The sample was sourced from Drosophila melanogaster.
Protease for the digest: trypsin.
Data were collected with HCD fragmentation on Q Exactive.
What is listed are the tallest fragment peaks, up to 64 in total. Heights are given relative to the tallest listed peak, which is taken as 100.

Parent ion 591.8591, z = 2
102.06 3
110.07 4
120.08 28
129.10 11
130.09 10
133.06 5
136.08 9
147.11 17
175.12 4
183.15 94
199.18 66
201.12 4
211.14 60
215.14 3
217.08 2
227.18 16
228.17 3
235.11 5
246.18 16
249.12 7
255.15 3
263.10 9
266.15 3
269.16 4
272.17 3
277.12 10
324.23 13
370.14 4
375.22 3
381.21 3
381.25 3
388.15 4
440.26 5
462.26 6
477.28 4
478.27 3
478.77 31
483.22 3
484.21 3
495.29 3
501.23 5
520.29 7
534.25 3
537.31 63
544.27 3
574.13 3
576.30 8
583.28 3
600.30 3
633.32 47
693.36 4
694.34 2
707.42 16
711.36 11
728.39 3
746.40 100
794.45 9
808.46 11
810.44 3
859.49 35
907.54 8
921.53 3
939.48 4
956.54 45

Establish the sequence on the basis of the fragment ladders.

Precursor: m/z 591.8591; charge: 2+; neutral mass: 1181.704 Da.

y-ion ladder, read starting at the C-terminus, from H2O plus a proton (19.018):
y1 147.11: +128.09 = K
y2 246.18: +99.07 = V
y3 375.22: +129.04 = E
y4 462.26: +87.04 = S
y5 576.30: +114.04 = N
y6 633.32: +57.02 = G
y7 746.40: +113.08 = L/I
y8 859.49: +113.09 = L/I
y9 956.54: +97.05 = P
Intact peptide (MH+) less the final y ion: 226.17 = a gap consistent with L/I + L/I

b ladder as read from the N-terminus, with a proton (1.007) as the base:
b2 227.18: +226.17 = a gap consistent with L/I + L/I
b3 324.23: +97.05 = P

So far the sequence reads (226.17 Da)PLLGNSEVK, with masses in place of the unread parts. Read L as L or I.

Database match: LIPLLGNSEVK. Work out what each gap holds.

226.17 = LI (calculated 226.168)
Peptide mass: 1181.702 Da (calculated).

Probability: 0.99
Fragment ions: y7 = 746.40 | IP-CO internal = 183.15 | a2 = 199.18 | IP internal = 211.14 | y6 = 633.32 | y9 = 956.54 | y8 = 859.49 | y9 2+ = 478.77 | y1 = 147.11 | y2 = 246.18 | b2 = 227.18 | b3 = 324.23 | y1-H2O = 129.10 | y1-NH3 = 130.09 | y5 = 576.30 | y4 = 462.26 | GNSE internal = 388.15 | imm. E = 102.06 | y7-H2O = 728.39 | PLLGN internal = 495.29 | y2-H2O = 228.17 | PLLG internal = 381.25 | y3 = 375.22 | SE internal = 217.08